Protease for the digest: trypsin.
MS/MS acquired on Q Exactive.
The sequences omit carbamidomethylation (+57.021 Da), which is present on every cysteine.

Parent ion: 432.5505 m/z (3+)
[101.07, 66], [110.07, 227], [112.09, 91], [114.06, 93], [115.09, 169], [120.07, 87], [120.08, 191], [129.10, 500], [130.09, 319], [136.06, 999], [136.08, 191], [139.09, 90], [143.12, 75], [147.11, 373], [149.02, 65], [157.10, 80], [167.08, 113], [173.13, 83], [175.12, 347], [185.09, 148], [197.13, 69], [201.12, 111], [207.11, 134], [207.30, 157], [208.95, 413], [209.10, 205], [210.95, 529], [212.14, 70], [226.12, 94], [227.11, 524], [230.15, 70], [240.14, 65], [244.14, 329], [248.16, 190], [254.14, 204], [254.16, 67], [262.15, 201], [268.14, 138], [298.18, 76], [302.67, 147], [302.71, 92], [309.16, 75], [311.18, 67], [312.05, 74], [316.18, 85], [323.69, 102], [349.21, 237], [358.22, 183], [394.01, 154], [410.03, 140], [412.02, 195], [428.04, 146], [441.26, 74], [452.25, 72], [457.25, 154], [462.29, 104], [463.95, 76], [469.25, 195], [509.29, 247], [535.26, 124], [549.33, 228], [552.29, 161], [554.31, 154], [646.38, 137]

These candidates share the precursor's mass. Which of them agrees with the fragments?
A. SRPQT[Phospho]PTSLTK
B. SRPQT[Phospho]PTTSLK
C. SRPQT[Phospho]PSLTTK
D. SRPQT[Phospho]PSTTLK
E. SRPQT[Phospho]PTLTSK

C, namely SRPQT[Phospho]PSLTTK. How many b and y ions match? 7 for A, 6 for B, 9 for C, 7 for D and 6 for E.

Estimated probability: 99%
What each peak is: [(227.11, "b(2)-NH3"), (129.10, "y(1)-H2O"), (147.11, "y(1)"), (244.14, "b(2)"), (130.09, "y(1)-NH3"), (349.21, "y(3)"), (549.33, "y(5)"), (469.25, "b(4)"), (248.16, "y(2)"), (552.29, "b(5)-H3PO4"), (646.38, "y(6)"), (462.29, "y(4)"), (323.69, "y(6)(2+)"), (112.09, "immonium R-NH3"), (298.18, "internal PSL"), (441.26, "a(4)"), (230.15, "y(2)-H2O"), (101.07, "immonium Q")]